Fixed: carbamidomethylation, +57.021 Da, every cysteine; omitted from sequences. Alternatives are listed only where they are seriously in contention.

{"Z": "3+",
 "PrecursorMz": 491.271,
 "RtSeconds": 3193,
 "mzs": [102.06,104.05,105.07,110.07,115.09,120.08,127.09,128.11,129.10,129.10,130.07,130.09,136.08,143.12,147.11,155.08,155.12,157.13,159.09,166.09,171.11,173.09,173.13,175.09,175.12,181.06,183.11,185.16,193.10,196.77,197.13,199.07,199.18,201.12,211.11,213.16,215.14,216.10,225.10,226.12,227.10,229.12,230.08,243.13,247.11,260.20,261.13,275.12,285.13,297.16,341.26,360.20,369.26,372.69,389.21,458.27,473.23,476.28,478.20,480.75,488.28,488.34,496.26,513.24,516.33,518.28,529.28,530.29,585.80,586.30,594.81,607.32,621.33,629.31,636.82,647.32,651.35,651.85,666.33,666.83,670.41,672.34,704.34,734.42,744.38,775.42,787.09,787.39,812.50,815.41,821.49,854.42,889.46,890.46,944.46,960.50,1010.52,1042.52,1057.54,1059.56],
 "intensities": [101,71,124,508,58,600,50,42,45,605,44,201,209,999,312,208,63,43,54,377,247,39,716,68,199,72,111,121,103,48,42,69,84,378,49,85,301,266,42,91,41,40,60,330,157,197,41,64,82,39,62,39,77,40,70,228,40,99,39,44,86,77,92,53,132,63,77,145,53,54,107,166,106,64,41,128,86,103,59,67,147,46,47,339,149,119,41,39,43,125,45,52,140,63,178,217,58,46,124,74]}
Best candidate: GLIEVANKEEELK (0.99)
Modified residues: none | Bonds covered: 10 of 12 | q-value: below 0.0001 | Protein's organism: Dicentrarchus labrax
Peak assignments:
mz,ion
143.12,a(2)
129.10,y(1)-18
147.11,y(1)
171.11,b(2)
960.50,y(8)
130.09,y(1)-17
260.20,y(2)
530.29,y(9)^2+
889.46,y(7)
647.32,y(5)
775.42,y(6)
594.81,y(10)^2+
651.85,y(11)^2+ isotope
102.06,E immonium
651.35,y(11)^2+
1059.56,y(9)
629.31,y(5)-18
518.28,y(4)
586.30,y(10)-18^2+ isotope
585.80,y(10)-18^2+
480.75,y(8)^2+

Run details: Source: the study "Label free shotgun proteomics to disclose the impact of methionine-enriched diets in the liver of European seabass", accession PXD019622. Derived from Dicentrarchus labrax. Recorded for this sample: material: liver; time: 85 days of feeding. The peptides come from proteins digested with trypsin. Instrument used: Q Exactive.